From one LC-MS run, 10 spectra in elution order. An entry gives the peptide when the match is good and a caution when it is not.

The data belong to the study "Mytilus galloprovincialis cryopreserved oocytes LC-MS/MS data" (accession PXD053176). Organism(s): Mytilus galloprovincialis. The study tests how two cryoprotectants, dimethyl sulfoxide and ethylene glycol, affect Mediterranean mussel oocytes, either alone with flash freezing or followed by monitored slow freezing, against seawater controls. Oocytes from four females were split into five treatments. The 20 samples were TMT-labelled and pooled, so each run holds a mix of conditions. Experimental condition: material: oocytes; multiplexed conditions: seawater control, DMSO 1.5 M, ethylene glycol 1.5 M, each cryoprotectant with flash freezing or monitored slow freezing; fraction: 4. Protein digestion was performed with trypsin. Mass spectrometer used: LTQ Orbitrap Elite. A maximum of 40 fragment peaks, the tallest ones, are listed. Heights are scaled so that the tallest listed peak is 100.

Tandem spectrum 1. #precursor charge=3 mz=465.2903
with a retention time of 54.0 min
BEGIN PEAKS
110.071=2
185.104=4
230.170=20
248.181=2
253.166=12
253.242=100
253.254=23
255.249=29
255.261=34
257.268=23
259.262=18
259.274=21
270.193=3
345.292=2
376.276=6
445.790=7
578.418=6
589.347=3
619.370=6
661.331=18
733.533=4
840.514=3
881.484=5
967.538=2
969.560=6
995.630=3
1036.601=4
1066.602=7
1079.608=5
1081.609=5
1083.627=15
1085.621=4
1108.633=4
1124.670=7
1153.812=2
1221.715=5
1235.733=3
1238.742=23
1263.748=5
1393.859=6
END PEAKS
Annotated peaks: 376.276 = y1 | 733.533 = y2 | 995.630 = y4 | 1124.670 = y5 | 270.193 = b2 | 661.331 = b5 | 1263.748 = y6-NH3 | 253.166 = b2-NH3 | 1393.859 = parent | 230.170 = cleaved tag
Call: IREFDK(tmt)K(tmt)
Estimated confidence: 70%
Other possibilities: none close

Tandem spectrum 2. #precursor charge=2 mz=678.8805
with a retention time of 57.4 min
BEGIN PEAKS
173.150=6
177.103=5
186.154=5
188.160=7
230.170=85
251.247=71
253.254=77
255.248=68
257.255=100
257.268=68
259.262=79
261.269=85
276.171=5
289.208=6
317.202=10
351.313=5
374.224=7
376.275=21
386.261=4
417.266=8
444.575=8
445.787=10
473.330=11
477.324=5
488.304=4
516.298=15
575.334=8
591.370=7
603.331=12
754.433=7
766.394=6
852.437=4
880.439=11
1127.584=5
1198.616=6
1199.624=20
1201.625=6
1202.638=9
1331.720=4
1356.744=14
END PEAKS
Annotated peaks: 376.275 = y1 | 477.324 = y2 | 591.370 = y3 | 754.433 = y4 | 317.202 = b1 | 374.224 = b2 | 516.298 = b4 | 603.331 = b5 | 766.394 = b6 | 880.439 = b7 | 289.208 = a1 | 417.266 = a3 | 488.304 = a4 | 575.334 = a5 | 852.437 = a7 | 230.170 = cleaved tag
Call: (tmt)-SGAASYNTK(tmt)
Estimated confidence: 90%
Other possibilities: none close
Mods: a TMT 6/10/11-plex tag on the N-terminus and a TMT 6/10/11-plex tag on K9; Precursor mass error: +1.0 ppm; Source protein: VWFD domain-containing protein (MGAL_10B092382A, A0A8B6HNF8); Termini: one end was not made by the enzyme; Residues whose order the peaks leave open: none

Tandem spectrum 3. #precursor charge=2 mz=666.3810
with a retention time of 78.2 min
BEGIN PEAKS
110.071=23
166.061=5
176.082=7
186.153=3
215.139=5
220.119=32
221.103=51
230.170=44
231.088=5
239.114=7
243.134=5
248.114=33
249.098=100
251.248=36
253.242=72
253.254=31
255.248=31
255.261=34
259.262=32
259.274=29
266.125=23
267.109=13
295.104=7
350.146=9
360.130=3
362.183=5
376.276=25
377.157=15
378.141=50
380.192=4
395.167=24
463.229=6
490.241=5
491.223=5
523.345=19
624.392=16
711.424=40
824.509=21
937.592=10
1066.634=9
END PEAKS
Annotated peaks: 376.276 = y1 | 523.345 = y2 | 624.392 = y3 | 711.424 = y4 | 824.509 = y5 | 937.592 = y6 | 1066.634 = y7 | 266.125 = b2 | 395.167 = b3 | 248.114 = b2-H2O | 249.098 = b2-NH3 | 377.157 = b3-H2O | 378.141 = b3-NH3 | 490.241 = b4-H2O | 491.223 = b4-NH3 | 215.139 = internal EI-CO | 239.114 = internal HE-CO | 243.134 = internal EI | 267.109 = internal HE | 362.183 = internal HEI-H2O | 380.192 = internal HEI | 110.071 = imm H | 230.170 = cleaved tag
Call: QHEIISTFK(tmt)
Estimated confidence: 99%
Other possibilities: none close
Mods: a TMT 6/10/11-plex tag on K9; Precursor mass error: +2.0 ppm; Source protein: VWFD domain-containing protein (MGAL_10B092382A, A0A8B6HNF8); Residues whose order the peaks leave open: Q1-H2

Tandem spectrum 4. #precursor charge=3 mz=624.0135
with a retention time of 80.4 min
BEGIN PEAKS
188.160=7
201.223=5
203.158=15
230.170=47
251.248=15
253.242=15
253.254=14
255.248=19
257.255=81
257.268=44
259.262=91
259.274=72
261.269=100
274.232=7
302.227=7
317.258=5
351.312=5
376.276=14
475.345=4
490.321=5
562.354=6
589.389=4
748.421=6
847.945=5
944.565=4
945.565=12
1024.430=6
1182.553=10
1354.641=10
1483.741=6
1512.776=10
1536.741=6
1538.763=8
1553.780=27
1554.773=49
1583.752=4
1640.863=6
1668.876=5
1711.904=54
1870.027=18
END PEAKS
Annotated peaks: 376.276 = y1 | 562.354 = y2 | 1182.553 = y8 | 1870.027 = parent | 230.170 = cleaved tag
Call: (tmt)-TK(tmt)PGEEGEWK(tmt) and a sodium ion in place of a proton (+21.982 Da), position not fixed by the fragments
Estimated confidence: 30%
Other possibilities: none close

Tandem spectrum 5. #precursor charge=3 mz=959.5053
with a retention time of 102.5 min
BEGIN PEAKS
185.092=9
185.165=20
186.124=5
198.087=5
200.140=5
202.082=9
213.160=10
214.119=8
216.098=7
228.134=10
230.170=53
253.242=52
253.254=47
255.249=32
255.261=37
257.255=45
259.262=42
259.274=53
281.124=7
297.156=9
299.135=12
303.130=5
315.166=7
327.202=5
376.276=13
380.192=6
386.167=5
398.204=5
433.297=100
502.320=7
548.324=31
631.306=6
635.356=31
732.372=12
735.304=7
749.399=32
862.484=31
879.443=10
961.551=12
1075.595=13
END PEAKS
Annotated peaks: 376.276 = y1 | 732.372 = b5 | 879.443 = b6 | 230.170 = cleaved tag
Call: (tmt)-SANTEFIATANDM(ox)EK(tmt)EVSSK(tmt) isolated at M+1
Estimated confidence: 60%
Other possibilities: none close

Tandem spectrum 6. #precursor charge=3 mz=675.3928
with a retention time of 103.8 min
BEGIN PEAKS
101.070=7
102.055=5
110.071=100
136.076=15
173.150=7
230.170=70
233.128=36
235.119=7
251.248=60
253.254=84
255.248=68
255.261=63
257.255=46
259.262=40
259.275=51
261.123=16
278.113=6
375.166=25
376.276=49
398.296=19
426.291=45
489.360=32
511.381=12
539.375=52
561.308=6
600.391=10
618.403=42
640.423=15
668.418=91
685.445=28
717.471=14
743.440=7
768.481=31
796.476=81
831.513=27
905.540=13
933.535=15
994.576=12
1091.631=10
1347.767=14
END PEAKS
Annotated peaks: 376.276 = y1 | 489.360 = y2 | 618.403 = y3 | 717.471 = y4 | 831.513 = y5 | 994.576 = y6 | 1091.631 = y7 | 426.291 = b2 | 539.375 = b3 | 668.418 = b4 | 796.476 = b5 | 933.535 = b6 | 600.391 = y3-H2O | 398.296 = a2 | 511.381 = a3 | 640.423 = a4 | 768.481 = a5 | 905.540 = a6 | 233.128 = internal PY-CO | 235.119 = internal HP | 261.123 = internal PY | 278.113 = internal YN | 375.166 = internal PYN | 101.070 = imm Q | 102.055 = imm E | 110.071 = imm H | 136.076 = imm Y | 230.170 = cleaved tag
Call: (tmt)-PVIEQHPYNVEIK(tmt)
Estimated confidence: 99%
Other possibilities: none close
Mods: a TMT 6/10/11-plex tag on the N-terminus and a TMT 6/10/11-plex tag on K13; Precursor mass error: +2.8 ppm; Source protein: Vitellogenin (MGAL_10B083961, A0A8B6F3S5); Termini: one end was not made by the enzyme; Residues whose order the peaks leave open: P1-V2

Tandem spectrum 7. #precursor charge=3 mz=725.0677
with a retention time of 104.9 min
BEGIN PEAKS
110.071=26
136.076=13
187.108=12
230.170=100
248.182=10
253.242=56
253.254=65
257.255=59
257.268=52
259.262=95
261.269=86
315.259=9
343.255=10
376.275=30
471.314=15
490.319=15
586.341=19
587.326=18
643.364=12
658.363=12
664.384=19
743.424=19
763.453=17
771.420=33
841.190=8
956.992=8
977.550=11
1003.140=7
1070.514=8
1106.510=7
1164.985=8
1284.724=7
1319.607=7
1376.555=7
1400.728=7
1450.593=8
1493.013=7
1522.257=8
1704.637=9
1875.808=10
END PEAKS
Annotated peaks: 376.275 = y1 | 490.319 = y2 | 664.384 = y4 | 763.453 = y5 | 977.550 = y7 | 343.255 = b1 | 471.314 = b2 | 586.341 = b3 | 643.364 = b4 | 771.420 = b5 | 315.259 = a1 | 743.424 = a5 | 230.170 = cleaved tag
Call: (tmt)-IQN(deam)GQPTNIN(deam)VVSSNK(tmt)
Estimated confidence: 95%
Other possibilities: none close
Mods: a TMT 6/10/11-plex tag on the N-terminus, deamidation on N3, deamidation on N10 and a TMT 6/10/11-plex tag on K16; Precursor mass error: +0.9 ppm; Source protein: Hemicentin (MGAL_10B047027, A0A8B6FU41); Residues whose order the peaks leave open: P6-I9, N10-V11

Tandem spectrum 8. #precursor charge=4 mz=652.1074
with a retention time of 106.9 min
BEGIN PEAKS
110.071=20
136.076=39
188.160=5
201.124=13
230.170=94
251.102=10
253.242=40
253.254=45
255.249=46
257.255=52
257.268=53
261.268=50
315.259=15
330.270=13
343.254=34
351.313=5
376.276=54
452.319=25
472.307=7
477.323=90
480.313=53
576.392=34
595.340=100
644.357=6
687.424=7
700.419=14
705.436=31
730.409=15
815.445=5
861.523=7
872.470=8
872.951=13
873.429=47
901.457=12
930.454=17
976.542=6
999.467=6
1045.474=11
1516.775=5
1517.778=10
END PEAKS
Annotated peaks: 376.276 = y1 | 477.323 = y2 | 576.392 = y3 | 705.436 = y4 | 861.523 = y6 | 976.542 = y7 | 343.254 = b1 | 480.313 = b2 | 595.340 = b3 | 873.429 = b5 | 930.454 = b6 | 1045.474 = b7 | 1516.775 = b9 | 815.445 = b10++ | 872.951 = b11++ | 901.457 = b12++ | 687.424 = y4-H2O | 315.259 = a1 | 452.319 = a2 | 201.124 = internal VT | 472.307 = internal NK(tmt) | 644.357 = internal GN(deam)NK(tmt) | 700.419 = internal N(deam)NK(tmt)L | 110.071 = imm H | 136.076 = imm Y | 230.170 = cleaved tag
Call: (tmt)-LHDYDGN(deam)NK(tmt)LDGVEVTK(tmt)
Estimated confidence: 65%
Other possibilities: (tmt)-LHDYDGNN(deam)K(tmt)LDGVEVTK(tmt) [30%]
Source protein: Multiple coagulation factor deficiency protein 2 (MGAL_10B026865, A0A8B6D0Z0)

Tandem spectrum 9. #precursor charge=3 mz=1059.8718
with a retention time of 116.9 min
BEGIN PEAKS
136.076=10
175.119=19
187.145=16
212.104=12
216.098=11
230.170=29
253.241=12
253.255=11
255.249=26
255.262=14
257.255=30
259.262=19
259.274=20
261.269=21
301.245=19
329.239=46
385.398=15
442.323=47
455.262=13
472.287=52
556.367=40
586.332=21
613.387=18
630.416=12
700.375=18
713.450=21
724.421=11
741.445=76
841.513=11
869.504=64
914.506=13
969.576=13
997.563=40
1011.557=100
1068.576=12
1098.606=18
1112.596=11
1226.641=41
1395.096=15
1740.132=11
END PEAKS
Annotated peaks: none
Call: no reliable match

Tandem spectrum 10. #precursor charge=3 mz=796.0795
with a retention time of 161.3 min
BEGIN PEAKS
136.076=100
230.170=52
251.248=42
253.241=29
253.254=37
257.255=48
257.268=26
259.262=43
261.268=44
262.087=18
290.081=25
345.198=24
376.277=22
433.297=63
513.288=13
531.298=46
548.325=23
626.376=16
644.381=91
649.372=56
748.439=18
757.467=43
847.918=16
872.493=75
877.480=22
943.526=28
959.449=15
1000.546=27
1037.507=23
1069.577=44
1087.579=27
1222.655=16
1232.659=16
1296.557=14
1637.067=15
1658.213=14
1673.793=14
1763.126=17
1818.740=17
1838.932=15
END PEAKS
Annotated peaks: none
Call: none found